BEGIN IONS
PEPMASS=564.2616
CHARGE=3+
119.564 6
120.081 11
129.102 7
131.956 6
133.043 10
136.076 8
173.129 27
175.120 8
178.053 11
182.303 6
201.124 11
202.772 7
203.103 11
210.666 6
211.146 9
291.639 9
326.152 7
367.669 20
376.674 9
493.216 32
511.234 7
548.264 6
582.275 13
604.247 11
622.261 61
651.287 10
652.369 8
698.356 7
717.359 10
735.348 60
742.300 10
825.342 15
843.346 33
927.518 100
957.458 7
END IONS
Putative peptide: HIEMAC[Carbamidomethyl]TLLETC[Carbamidomethyl]GR, 0.99
Molecular formula: C68H115N21O23S3
Mass error: -0.4 ppm
Observed mass: 1689.763 Da
Termini: one end was not made by the enzyme
Residues whose order the peaks leave open: H1-M4, T11-G13
Matched peaks: 622.261 = y5; 735.348 = y6; 843.346 = b7; 493.216 = y4; 825.342 = b7-H2O; 582.275 = b5; 604.247 = y5-H2O; 742.300 = b6; 133.043 = imm(C(cam)); 291.639 = b5++; 175.120 = y1; 511.234 = b4

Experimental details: The sample was taken from Homo sapiens. Digestion was done with trypsin. What were the spectra measured on? LTQ Orbitrap Elite. The peak lists were processed by MaxQuant, which moves fragments of known charge to their 1+ m/z.